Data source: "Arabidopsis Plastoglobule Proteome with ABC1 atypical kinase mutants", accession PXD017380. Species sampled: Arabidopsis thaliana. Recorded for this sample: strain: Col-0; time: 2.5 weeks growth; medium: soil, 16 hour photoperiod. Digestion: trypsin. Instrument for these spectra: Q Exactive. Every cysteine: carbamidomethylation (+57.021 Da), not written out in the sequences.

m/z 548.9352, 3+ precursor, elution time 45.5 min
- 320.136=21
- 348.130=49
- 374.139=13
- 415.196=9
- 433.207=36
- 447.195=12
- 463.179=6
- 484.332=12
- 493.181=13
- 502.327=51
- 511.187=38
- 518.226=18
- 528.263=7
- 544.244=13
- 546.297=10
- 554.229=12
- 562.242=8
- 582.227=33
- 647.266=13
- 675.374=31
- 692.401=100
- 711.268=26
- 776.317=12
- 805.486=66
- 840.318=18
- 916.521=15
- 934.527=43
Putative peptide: M[Oxidation]AEYAEELW[Trp->Kynurenin]ELLK
Estimated confidence: 0.90
PTMs: oxidation on M1 and oxidation to kynurenine on W9
Chemical formula: C74H113N15O25S
Matched intensity: 78%
Cleavages seen: 6 of 12
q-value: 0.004
Order not shown by the fragments: M1-Y4, E10-K13
Explained peaks: 692.401 -> y5 | 805.486 -> y6 | 502.327 -> y4 | 934.527 -> y7 | 511.187 -> b4 | 433.207 -> internal ELW[Trp->Kynurenin] | 582.227 -> b5 | 675.374 -> y5-NH3 | 711.268 -> b6 | 840.318 -> b7 | 518.226 -> b5-CH4SO | 916.521 -> y7-H2O | 493.181 -> b4-H2O | 647.266 -> b6-CH4SO | 776.317 -> b7-CH4SO | 554.229 -> a5 | 546.297 -> internal LW[Trp->Kynurenin]EL